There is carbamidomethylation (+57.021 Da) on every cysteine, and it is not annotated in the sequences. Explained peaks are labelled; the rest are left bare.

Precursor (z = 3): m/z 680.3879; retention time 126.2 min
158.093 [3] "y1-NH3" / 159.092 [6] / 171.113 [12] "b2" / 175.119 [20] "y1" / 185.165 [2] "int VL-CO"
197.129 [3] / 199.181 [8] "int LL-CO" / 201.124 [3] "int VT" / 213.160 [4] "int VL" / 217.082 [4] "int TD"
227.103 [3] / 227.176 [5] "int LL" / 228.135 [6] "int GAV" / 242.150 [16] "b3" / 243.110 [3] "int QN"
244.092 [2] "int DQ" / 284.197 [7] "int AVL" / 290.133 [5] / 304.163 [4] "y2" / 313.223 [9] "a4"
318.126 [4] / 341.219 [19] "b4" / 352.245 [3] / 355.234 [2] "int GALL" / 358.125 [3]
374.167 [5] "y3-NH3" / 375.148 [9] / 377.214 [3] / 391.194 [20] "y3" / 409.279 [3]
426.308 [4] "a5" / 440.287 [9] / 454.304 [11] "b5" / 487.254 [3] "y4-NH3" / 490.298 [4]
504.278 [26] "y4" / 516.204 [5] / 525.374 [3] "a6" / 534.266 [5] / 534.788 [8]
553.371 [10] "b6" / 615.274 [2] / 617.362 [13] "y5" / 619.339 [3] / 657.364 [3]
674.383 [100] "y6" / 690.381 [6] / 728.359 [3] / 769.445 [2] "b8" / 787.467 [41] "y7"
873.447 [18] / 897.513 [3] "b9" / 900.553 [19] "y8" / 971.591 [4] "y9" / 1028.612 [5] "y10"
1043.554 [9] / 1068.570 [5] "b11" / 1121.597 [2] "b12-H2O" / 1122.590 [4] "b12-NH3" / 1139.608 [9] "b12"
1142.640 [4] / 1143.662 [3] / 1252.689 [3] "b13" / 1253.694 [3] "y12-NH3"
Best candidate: IGAVLVTDQNGALLGILSER
Match confidence: very strong, 99%
Modifications: none
Molecular formula: C89H155N25O29
Monoisotopic mass: 2038.1423 Da
Matched intensity: 78%
Bonds covered: 17 of 19
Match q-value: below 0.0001
Protein match: CBS domain protein (SPOA0034, Q5LLL6)
Taxon: Ruegeria pomeroyi
Precursor neutral mass: 2038.142 Da

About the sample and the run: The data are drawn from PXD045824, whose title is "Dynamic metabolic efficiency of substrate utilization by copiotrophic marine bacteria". Organisms in this study: Alteromonas macleodii and Ruegeria pomeroyi DSS-3. Proteins were subjected to digestion with trypsin. What were the spectra measured on? Orbitrap Fusion.